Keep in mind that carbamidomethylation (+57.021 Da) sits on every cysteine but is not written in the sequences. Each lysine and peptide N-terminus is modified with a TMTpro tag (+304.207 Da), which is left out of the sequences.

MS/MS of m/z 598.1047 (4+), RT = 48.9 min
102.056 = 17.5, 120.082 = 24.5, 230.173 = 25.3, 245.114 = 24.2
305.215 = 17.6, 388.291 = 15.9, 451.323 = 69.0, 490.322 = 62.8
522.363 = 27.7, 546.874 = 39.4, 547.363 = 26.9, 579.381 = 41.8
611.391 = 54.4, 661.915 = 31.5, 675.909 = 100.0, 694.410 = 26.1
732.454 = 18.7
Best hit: LEKLEEITMDGAK (confidence 0.99)
Modified residues: only the fixed ones; Molecular formula: C87[13C]21H184N18[15N]6O32S; Calculated mass: 2388.3756 Da; Precursor mass error: +5.9 ppm; Explained intensity: 76%; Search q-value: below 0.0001; Protein match: Nucleolar protein 56 (Nop56, Q9D6Z1); Observed mass: 2388.390 Da; Stretches of unproven order: L1-K3, T8-M9
Peak labels: 102.056 -> Imm-E, 305.215 -> intact tag, 451.323 -> y1, 490.322 -> b3 2+, 522.363 -> y2, 546.874 -> b4 2+, 579.381 -> y3, 611.391 -> b5 2+, 675.909 -> b6 2+, 694.410 -> y4, 732.454 -> b7 2+

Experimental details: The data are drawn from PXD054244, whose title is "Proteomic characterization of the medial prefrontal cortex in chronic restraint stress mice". Source species: Mus musculus. The proteins were cleaved with trypsin. Data were collected on Orbitrap Fusion Lumos.